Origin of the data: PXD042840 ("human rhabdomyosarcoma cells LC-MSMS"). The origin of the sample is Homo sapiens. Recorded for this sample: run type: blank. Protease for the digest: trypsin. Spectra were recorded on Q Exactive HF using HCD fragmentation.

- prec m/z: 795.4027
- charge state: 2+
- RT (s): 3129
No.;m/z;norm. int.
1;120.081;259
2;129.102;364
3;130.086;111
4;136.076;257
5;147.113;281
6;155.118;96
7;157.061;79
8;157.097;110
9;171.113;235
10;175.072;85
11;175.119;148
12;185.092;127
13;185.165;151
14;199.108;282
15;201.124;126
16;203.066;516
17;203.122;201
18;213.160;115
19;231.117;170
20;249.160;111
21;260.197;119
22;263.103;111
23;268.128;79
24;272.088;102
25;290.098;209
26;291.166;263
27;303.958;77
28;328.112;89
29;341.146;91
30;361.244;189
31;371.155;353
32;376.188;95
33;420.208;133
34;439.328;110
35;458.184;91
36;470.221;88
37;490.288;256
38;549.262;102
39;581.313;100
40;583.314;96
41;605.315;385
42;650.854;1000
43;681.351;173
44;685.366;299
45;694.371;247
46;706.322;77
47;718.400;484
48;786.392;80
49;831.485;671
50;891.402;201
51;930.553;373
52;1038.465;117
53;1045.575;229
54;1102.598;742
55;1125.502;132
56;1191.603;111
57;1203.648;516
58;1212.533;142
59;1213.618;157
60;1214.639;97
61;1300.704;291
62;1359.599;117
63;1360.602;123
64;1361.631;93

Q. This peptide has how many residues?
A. The peptide is 15 residues long.

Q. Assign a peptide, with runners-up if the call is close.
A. SDSPTGDVLLDETLK
Probability: 0.99

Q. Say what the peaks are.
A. 129.10: y1-H2O | 130.09: y1-NH3 | 147.11: y1 | 157.10: internal-SP-CO | 171.11: internal-PT-CO | 175.07: a2 | 185.09: internal-SP | 185.17: internal-VL-CO | 199.11: internal-PT | 203.07: b2 | 213.16: internal-VL | 260.20: y2 | 272.09: b3-H2O | 290.10: b3 | 361.24: y3 | 371.16: internal-PTGD | 470.22: internal-PTGDV | 490.29: y4 | 605.32: y5 | 650.85: y12 2+ | 685.37: y13-H2O 2+ | 694.37: y13 2+ | 718.40: y6 | 786.39: prec-H2O 2+ | 831.49: y7 | 930.55: y8 | 1045.58: y9 | 1102.60: y10 | 1203.65: y11 | 1300.70: y12

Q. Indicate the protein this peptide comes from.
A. Golgi phosphoprotein 3-like (GOLPH3L, Q9H4A5), residues 110 to 124.

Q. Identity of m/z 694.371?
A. The m/z 694.371 peak is y13 2+, meaning the last 13 residues (SPTGDVLLDETLK), charge 2+.

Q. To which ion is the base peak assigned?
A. What appears at m/z 650.854 is y12 2+, namely the last 12 residues (PTGDVLLDETLK), charge 2+.

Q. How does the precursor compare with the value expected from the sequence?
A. The theoretical m/z is 795.3989, which gives an error of +4.8 ppm.